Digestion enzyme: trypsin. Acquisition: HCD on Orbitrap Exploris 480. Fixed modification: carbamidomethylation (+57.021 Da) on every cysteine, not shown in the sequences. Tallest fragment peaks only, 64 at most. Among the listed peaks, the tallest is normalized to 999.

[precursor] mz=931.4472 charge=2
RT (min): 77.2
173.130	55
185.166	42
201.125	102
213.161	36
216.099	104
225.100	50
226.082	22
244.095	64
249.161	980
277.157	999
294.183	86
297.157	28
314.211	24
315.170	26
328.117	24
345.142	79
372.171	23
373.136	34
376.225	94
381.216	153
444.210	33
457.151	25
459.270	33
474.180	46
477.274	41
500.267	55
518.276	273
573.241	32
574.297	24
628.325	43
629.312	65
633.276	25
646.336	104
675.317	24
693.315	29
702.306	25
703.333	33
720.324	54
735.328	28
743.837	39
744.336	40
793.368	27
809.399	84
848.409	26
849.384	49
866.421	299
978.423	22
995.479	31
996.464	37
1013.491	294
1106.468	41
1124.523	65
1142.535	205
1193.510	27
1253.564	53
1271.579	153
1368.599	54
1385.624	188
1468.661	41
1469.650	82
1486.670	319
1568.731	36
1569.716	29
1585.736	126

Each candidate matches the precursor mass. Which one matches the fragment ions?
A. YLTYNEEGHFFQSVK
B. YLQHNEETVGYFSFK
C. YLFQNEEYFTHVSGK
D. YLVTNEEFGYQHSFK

Chosen: D (YLVTNEEFGYQHSFK).

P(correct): 99%
Assignments:
* 277.157 = b2
* 249.161 = a2
* 1486.670 = y12
* 866.421 = y7
* 1013.491 = y8
* 518.276 = y4
* 1142.535 = y9
* 1385.624 = y11
* 381.216 = y3
* 1271.579 = y10
* 1585.736 = y13
* 216.099 = internal TN
* 646.336 = y5
* 201.125 = internal VT
* 376.225 = b3
* 294.183 = y2
* 809.399 = y6
* 1469.650 = y12-NH3
* 345.142 = internal TNE
* 1124.523 = y9-H2O
* 629.312 = y5-NH3
* 244.095 = internal NE
* 173.130 = internal VT-CO
* 500.267 = y4-H2O
* 1368.599 = y11-NH3
* 1253.564 = y10-H2O
* 225.100 = internal HS
* 628.325 = y5-H2O
* 185.166 = internal LV-CO
* 1468.661 = y12-H2O
* 477.274 = b4
* 744.336 = y12^2+ isotope
* 743.837 = y12^2+
* 213.161 = internal LV
* 373.136 = internal NEE
* 444.210 = internal VTNE
* 703.333 = b6-NH3
* 995.479 = y8-H2O
* 693.315 = y11^2+
* 735.328 = y12-NH3^2+
* 297.157 = internal VTN-H2O
* 793.368 = y13^2+
* 315.170 = internal VTN
* 848.409 = y7-H2O
* 314.211 = internal LVT
* 574.297 = b5-NH3
* 372.171 = internal HSF
* 226.082 = internal NE-H2O